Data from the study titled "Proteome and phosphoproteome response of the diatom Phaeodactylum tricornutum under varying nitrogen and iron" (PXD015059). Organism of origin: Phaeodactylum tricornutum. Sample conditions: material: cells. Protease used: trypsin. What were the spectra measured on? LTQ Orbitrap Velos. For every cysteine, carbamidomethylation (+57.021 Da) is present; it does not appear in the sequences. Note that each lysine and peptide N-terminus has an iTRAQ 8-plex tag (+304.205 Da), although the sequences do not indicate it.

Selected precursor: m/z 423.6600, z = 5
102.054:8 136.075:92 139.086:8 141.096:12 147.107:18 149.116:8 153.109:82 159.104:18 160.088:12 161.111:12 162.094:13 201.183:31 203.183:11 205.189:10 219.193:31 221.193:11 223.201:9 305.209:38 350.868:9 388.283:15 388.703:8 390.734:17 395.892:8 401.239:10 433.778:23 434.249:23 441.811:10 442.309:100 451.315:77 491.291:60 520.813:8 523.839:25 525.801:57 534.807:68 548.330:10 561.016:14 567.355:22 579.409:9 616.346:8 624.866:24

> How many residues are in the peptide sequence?
Residue count: 7.

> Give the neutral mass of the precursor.
It is 2113.264 Da, since (m/z − 1.00728) × 5 gives that value.

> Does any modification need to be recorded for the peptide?
No, there is none to report.

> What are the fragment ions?
442.309: y2^2; 136.075: Y immonium; 451.315: y1; 534.807: b4^2; 491.291: b3^2; 525.801: b4-18^2; 305.209: cleaved tag; 523.839: y3^2; 624.866: y5^2; 434.249: b1; 433.778: b2^2; 567.355: y4^2; 561.016: y6^3; 548.330: int. KD; 102.054: E immonium; 616.346: b5^2

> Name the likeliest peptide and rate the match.
EKDSYKK, probability 99%

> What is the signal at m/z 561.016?
That peak, m/z 561.016, is y6^3: the last 6 residues (KDSYKK), charge 3+.

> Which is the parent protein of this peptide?
GLNA, glutamine synthase (GLNA, B7G6Q6), residues 649 to 655.

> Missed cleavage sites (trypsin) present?
Count: 2. Location: after K2 and K6.